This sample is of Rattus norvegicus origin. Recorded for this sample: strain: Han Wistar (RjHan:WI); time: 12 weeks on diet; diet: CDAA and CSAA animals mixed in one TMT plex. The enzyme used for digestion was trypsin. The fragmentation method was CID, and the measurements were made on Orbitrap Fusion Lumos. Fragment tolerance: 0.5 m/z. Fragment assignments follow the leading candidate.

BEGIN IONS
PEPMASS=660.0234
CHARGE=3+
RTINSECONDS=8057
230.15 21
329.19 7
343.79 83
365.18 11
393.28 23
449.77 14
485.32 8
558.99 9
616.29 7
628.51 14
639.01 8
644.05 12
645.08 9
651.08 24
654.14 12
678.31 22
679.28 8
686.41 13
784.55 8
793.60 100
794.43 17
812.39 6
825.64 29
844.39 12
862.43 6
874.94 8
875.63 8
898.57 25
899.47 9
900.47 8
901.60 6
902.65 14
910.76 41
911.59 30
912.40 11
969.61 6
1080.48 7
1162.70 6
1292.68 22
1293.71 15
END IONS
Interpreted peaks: 329.19 is y3+ | 343.79 is y4++ | 365.18 is a1+ | 393.28 is b1+ | 449.77 is y6++ | 485.32 is y7++ | 558.99 is y8++ | 651.08 is y10++ | 654.14 is parent-H2O+++ | 678.31 is b4+ | 679.28 is b4+ 13C | 686.41 is y4+ | 793.60 is y13++ | 825.64 is b11++ | 844.39 is b6-H2O+ | 862.43 is b6+ | 898.57 is y6+ | 899.47 is y6+ 13C | 902.65 is b13++ | 969.61 is y7+ | 1080.48 is b8+ | 1292.68 is b10+ | 1293.71 is b10+ 13C
Proposed peptide: [TMT6plex]-YPGMPSFAPDK[TMT6plex]PGR [confident, 99%]
Modifications: a TMT 6/10/11-plex tag on the N-terminus and a TMT 6/10/11-plex tag on K11; Molecular formula: C85[13C]8H142N20[15N]2O23S; Calculated monoisotopic mass: 1977.0548 Da; Matched intensity: 68%; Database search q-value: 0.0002; From protein: Serum paraoxonase/lactonase 3 (Pon3, Q68FP2); Taxon: Rattus norvegicus; Order not shown by the fragments: P2-M4, P5-S6, P9-D10, P12-G13